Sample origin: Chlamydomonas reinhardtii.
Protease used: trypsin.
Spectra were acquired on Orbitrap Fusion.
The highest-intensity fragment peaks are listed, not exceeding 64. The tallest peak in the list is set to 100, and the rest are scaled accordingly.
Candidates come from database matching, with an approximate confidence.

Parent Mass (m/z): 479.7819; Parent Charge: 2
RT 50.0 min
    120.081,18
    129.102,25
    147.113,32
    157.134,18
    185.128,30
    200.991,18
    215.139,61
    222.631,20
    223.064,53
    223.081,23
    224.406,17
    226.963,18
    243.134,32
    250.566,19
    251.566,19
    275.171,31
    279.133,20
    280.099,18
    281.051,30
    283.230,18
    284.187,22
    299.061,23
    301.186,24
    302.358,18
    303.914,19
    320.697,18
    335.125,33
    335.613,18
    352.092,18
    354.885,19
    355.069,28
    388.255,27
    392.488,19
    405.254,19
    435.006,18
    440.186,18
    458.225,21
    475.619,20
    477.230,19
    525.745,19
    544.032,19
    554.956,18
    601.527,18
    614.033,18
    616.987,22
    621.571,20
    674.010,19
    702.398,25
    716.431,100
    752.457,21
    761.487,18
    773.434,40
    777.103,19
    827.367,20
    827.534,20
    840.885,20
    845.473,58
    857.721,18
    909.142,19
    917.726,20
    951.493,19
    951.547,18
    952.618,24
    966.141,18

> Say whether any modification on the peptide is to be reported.
Negative.

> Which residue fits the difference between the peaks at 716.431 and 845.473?
With a residue mass of 129.043, glutamate (E) matches the gap of 129.042.

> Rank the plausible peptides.
LENTLLQK
P(correct): 0.99

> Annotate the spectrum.
y1-H2O at 129.102 | y1 at 147.113 | a2 at 215.139 | b2 at 243.134 | y2 at 275.171 | y3 at 388.255 | b4 at 458.225 | y6 at 716.431 | y7 at 845.473